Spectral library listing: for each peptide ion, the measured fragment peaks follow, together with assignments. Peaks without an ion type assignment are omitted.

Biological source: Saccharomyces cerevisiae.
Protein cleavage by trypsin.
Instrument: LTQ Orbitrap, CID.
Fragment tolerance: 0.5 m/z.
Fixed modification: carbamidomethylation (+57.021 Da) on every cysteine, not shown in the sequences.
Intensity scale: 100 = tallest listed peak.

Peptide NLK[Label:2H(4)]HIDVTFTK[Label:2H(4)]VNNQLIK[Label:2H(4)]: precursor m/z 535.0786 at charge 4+
mass: 363.3 y: 50 id: b6++
mass: 593.5 y: 40 id: y15+++ or b5-NH3
mass: 607.2 y: 66 id: y10++
mass: 625.5 y: 35 id: b16+++
mass: 637.5 y: 52 id: y16+++
mass: 657.7 y: 100 id: y11++
mass: 707.2 y: 95 id: y12++
mass: 733.6 y: 12 id: y6
mass: 764.7 y: 67 id: y13++
mass: 832.5 y: 15 id: y7
Estimated probability: 99%

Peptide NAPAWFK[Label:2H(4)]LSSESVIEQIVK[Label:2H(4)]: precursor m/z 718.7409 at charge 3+
mass: 491.4 y: 4 id: y4
mass: 540.4 y: 4 id: b5
mass: 620.5 y: 11 id: y5
mass: 652.9 y: 8 id: b12-H2O++
mass: 657.2 y: 71 id: y17+++
mass: 661.8 y: 10 id: b12++
mass: 687.3 y: 3 id: b6
mass: 733.6 y: 41 id: y6
mass: 767.9 y: 8 id: b14++
mass: 832.5 y: 11 id: y7 or b15++
mass: 896.6 y: 18 id: b16++
mass: 919.6 y: 4 id: y8
mass: 953.0 y: 37 id: b17++
mass: 985.2 y: 66 id: y17++
mass: 993.7 y: 14 id: b18-H2O++
mass: 1002.8 y: 100 id: b18++
Estimated probability: 99%